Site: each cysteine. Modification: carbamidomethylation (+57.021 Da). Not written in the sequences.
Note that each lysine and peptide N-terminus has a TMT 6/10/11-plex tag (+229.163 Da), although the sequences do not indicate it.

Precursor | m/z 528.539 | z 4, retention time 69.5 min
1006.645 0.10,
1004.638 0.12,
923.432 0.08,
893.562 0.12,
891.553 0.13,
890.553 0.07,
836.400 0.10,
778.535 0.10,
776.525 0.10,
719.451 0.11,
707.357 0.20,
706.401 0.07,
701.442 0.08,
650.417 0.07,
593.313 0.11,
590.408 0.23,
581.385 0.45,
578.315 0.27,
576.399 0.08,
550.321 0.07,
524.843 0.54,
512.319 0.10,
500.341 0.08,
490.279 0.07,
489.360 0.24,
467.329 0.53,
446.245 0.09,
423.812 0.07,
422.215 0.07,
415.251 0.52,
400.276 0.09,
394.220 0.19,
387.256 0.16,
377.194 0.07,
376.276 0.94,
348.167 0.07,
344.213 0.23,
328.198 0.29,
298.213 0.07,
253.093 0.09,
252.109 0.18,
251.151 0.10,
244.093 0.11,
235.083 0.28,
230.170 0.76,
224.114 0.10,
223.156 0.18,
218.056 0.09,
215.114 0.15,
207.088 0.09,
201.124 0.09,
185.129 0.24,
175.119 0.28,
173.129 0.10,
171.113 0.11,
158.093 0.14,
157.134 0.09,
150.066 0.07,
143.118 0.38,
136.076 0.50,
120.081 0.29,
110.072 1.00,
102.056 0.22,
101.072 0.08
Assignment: NAYEESLDQLETLK (0.99)
Modified residues: only the fixed ones
Monoisotopic mass: 2110.1200 Da
Backbone bonds with an ion: 10 of 13
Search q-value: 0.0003
Measured neutral mass: 2110.127 Da
Order taken from the database: L7-L10
Peaks accounted for: 376.276 -> y1; 230.170 -> intact tag; 415.251 -> b2; 136.076 -> imm. Y; 578.315 -> b3; 489.360 -> y2; 590.408 -> y3; 344.213 -> b1; 102.056 -> imm. E; 707.357 -> b4; 387.256 -> a2; 719.451 -> y4; 836.400 -> b5; 701.442 -> y4-H2O; 101.072 -> imm. Q; 923.432 -> b6; 550.321 -> a3

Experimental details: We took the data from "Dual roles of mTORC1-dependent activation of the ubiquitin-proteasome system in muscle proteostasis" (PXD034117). The sample was prepared from Mus musculus. Experimental condition: material: skeletal muscle. Proteins were cut into peptides with trypsin. Instrument: Q Exactive HF.